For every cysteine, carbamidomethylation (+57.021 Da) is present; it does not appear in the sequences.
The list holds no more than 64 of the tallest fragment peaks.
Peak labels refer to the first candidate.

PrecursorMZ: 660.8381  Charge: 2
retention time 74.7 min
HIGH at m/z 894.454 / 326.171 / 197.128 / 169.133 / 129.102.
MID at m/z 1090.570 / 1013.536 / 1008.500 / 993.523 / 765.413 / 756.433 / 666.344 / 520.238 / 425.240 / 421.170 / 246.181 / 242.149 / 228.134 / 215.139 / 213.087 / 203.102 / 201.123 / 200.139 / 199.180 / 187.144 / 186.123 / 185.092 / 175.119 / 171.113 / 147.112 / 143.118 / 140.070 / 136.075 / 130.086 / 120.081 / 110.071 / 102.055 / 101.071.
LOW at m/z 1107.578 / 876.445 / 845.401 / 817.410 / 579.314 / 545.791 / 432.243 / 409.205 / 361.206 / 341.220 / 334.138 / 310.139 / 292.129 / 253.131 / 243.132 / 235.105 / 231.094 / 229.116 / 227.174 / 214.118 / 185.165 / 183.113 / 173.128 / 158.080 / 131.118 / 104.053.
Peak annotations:
147.112	y1 +K
246.181	y2 +V
361.206	y3 +D
432.243	y4 +A
579.314	y5 +F
666.344	y6 +S
765.413	y7 +V
894.454	y8 +E
993.523	y9 +V
1090.570	y10 +P
545.791	y10^2+
231.094	b2 +ET
129.102	y1-H2O
130.086	y1-NH3
876.445	y8-H2O
213.087	b2-H2O
310.139	b3-H2O
409.205	b4-H2O
102.055	a1
203.102	a2
326.171	internal PVE
334.138	internal FAD
421.170	internal SFAD
425.240	internal PVEV
120.081	Imm-F
Plausible peptides: {"ETPVEVSFADVK": "99%"}
Modified residues: none
Monoisotopic mass: 1319.6609 Da
Share of listed intensity explained: 44%
Cleavages seen: 10 of 11
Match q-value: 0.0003
Measured neutral mass: 1319.662 Da
Residues whose order the peaks leave open: E1-T2

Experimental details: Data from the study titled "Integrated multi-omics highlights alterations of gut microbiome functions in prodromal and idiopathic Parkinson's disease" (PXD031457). Conditions of this sample: organism: human gut metagenome; material: feces. Cleaved with trypsin. MS/MS acquired on Q Exactive HF.